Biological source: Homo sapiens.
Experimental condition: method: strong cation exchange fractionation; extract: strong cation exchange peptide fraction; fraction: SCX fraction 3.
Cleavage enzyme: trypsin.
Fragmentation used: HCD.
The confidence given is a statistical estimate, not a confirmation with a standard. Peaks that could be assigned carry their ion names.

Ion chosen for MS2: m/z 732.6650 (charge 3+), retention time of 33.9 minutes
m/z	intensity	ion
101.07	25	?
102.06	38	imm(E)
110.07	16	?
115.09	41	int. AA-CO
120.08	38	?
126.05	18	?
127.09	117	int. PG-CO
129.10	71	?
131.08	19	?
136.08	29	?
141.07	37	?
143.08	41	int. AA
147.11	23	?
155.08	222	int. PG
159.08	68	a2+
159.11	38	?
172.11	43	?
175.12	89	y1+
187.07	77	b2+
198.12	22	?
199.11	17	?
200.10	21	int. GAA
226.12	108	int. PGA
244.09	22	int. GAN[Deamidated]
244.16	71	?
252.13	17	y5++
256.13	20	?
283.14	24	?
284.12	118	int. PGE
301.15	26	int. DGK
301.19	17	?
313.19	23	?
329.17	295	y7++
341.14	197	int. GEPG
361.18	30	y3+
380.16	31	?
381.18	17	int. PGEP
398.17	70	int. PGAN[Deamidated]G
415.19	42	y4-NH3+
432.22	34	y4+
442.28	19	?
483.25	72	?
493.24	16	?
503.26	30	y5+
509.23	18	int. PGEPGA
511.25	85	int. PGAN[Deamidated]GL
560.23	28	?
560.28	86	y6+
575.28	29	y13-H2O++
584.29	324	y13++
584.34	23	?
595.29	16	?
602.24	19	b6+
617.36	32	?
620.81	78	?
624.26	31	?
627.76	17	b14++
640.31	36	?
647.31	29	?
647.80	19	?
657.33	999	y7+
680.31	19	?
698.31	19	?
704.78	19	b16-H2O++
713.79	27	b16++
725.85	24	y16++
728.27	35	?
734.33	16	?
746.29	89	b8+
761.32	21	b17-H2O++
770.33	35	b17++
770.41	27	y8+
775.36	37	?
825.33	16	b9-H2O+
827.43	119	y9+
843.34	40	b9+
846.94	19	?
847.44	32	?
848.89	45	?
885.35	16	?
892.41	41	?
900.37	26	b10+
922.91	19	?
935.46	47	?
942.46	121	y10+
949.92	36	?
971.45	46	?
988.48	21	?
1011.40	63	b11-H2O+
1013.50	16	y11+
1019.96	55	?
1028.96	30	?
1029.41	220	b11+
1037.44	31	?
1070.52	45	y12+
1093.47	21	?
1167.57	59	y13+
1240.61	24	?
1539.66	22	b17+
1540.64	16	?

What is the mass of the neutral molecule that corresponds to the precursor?
That works out to 2194.973 Da: (m/z − 1.00728) × 3.

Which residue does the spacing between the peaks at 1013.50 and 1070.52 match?
The observed gap, 57.02, agrees with the residue mass of glycine (G), 57.02.

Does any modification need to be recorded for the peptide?
Yes. Present: deamidation on N15.

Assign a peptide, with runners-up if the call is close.
GEDGKDGSPGEPGAN[Deamidated]GLPGAAGER
Match confidence: high, 99%

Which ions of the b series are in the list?
b2, b6, b8, b9, b10, b11, b14, b16 and b17.

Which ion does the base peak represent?
The signal at m/z 657.33 is annotated y7+: the last 7 residues (PGAAGER), charge 1+.

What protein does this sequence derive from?
Collagen alpha-1(III) chain (COL3A1, P02461), residues 462 to 485.

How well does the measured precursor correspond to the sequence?
Calculated m/z 732.6648 implies an error of +0.2 ppm.